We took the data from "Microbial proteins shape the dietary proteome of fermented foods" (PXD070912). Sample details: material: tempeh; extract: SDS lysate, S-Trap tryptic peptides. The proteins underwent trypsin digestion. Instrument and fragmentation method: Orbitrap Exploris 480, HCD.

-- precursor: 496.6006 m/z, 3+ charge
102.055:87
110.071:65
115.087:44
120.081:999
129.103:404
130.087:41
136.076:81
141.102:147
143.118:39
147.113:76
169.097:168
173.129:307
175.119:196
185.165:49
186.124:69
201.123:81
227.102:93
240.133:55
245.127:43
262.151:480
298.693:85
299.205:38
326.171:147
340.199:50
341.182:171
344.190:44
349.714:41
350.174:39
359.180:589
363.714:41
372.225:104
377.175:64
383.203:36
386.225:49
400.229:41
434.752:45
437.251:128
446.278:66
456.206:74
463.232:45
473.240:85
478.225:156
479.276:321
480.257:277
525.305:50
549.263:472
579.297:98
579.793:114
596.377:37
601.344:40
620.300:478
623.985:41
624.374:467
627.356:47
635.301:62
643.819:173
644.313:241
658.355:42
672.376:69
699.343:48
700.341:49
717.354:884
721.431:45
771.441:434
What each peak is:
m/z 102.055: immonium E
m/z 120.081: immonium F
m/z 141.102: b_3-H2O^2
m/z 143.118: a_2
m/z 169.097: internal-PA
m/z 175.119: y_1
m/z 186.124: internal-GK
m/z 227.102: internal-PE
m/z 240.133: internal-PAA
m/z 245.127: y_2-NH3
m/z 262.151: y_2
m/z 299.205: b_3
m/z 326.171: internal-PEV
m/z 341.182: internal-PAAT
m/z 350.174: y_7-H2O^2
m/z 359.180: y_7^2
m/z 377.175: y_3
m/z 386.225: b_7^2
m/z 434.752: b_8^2
m/z 456.206: internal-PAATD
m/z 473.240: y_9-H2O^2
m/z 478.225: y_4
m/z 525.305: b_5
m/z 549.263: y_5
m/z 596.377: a_6
m/z 620.300: y_6
m/z 624.374: b_6
m/z 699.343: y_7-H2O
m/z 717.354: y_7
m/z 771.441: b_7
Best hit: LGKPEVFPAATDSR - high, 99%
Modifications: none
Elemental formula: C66H106N18O21
Error: +1.3 ppm
Explained intensity: 66%
Measured neutral mass: 1486.780 Da
Stretches of unproven order: L1-K3, P4-E5